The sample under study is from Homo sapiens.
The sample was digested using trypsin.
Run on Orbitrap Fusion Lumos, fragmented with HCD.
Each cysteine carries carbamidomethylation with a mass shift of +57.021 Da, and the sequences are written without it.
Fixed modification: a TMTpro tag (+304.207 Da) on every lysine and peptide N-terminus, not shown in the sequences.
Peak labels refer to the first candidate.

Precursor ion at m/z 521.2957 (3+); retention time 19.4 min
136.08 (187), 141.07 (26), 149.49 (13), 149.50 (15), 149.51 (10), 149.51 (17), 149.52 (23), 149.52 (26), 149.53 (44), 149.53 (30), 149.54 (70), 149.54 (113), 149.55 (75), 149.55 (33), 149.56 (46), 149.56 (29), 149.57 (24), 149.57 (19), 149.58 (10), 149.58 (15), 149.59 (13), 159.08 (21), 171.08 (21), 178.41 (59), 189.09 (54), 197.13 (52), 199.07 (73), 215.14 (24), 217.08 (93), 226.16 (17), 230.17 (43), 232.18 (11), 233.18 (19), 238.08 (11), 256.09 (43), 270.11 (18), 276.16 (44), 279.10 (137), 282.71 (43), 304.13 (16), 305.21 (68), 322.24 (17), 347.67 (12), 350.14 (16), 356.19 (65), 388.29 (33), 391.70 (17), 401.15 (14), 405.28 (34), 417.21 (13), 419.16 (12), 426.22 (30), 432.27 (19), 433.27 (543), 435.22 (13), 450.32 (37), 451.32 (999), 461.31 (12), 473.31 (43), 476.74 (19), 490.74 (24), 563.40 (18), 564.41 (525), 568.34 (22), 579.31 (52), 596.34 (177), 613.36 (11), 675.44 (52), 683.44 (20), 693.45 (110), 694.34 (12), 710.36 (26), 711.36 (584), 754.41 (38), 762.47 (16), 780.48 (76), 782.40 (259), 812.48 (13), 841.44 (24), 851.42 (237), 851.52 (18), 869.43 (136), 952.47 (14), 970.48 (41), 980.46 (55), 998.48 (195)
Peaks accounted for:
- 451.32: y1
- 711.36: b3
- 433.27: b1
- 564.41: y2
- 782.40: b4
- 851.42: b5-H2O
- 998.48: b6
- 136.08: immonium Y
- 596.34: b2
- 279.10: int(YD)
- 869.43: b5
- 693.45: y3
- 217.08: int(SE)
- 780.48: y4
- 199.07: int(SE-H2O)
- 305.21: intact tag
- 980.46: b6-H2O
- 189.09: int(SE-CO)
- 579.31: b2-NH3
- 675.44: y3-H2O
- 282.71: y2++
- 970.48: a6
- 754.41: a4
- 405.28: a1
- 141.07: int(AS-H2O)
- 841.44: a5
- 568.34: a2
- 159.08: int(AS)
- 851.52: y5
- 226.16: y1++
- 350.14: int(YDA)
- 762.47: y4-H2O
- 694.34: b3-NH3
Candidate: QYDASELK, confident
PTMs: only the fixed ones
Formula: C57[13C]14H114N12[15N]4O22
Cleavages seen: 7 of 7
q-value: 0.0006
Measured neutral mass: 1560.865 Da
Stretches of unproven order: none